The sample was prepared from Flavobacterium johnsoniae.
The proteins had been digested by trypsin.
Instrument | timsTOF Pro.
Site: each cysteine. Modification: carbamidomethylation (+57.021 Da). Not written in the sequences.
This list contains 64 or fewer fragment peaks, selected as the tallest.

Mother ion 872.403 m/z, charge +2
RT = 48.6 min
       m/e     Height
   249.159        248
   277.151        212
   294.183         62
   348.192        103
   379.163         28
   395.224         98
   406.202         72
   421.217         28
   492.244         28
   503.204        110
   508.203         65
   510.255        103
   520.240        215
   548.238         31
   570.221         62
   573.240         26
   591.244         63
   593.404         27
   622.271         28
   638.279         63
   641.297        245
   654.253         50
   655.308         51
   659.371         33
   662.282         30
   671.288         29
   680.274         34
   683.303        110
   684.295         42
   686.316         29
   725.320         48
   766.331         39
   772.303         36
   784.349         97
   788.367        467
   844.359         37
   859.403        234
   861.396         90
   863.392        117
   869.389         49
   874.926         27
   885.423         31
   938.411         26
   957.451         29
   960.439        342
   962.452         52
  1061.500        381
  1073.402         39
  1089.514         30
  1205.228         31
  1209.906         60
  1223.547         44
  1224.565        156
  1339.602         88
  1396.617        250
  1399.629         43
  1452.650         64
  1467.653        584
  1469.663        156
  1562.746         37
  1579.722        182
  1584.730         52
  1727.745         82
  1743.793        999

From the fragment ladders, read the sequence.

From precursor m/z 872.403 and charge 2+, the neutral mass comes to 1742.791 Da.

Take water plus a proton (19.018) as the start and read the y series from the C-terminus:
y2 294.183: +275.165 = maybe F + K; order not shown
y3 395.224: +101.041 = T
y4 510.255: +115.031 = D
y5 641.297: +131.042 = M
y6 788.367: +147.070 = F
y7 859.403: +71.036 = A
y8 960.439: +101.036 = T
y9 1061.500: +101.061 = T
y10 1224.565: +163.065 = Y
y11 1339.602: +115.037 = D
y12 1396.617: +57.015 = G
y13 1467.653: +71.036 = A
Subtracting the last y ion from MH+: 276.15 = maybe L/I + Y; order not shown

Stepping through the b ions from the N-terminus, beginning from a proton (1.007):
b2 277.151: +276.144 = maybe L/I + Y; order not shown
b3 348.192: +71.041 = A
b5 520.240: +172.048 = maybe D + G; order not shown
b6 683.303: +163.063 = Y
b7 784.349: +101.046 = T

These steps get as far as [276.144 Da]AGDYTTAFMDT[275.165 Da], leaving the gaps open.

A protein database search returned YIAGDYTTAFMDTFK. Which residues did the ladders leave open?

276.144 Da is YI, whose residues add up to 276.147.
275.165 Da is FK, whose residues add up to 275.163.
The whole peptide comes to 1742.786 Da, against 1742.791 measured.

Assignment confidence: almost certain, 99%
Peak annotations: 249.159 is a2; 277.151 is b2; 294.183 is y2; 348.192 is b3; 395.224 is y3; 492.244 is y4-H2O; 510.255 is y4; 520.240 is b5; 641.297 is y5; 655.308 is a6; 683.303 is b6; 725.320 is y13-H2O++; 766.331 is b7-H2O; 784.349 is b7; 788.367 is y6; 859.403 is y7; 863.392 is parent-H2O++; 938.411 is b9-H2O; 960.439 is y8; 1061.500 is y9; 1224.565 is y10; 1339.602 is y11; 1396.617 is y12; 1467.653 is y13; 1562.746 is y14-H2O; 1743.793 is parent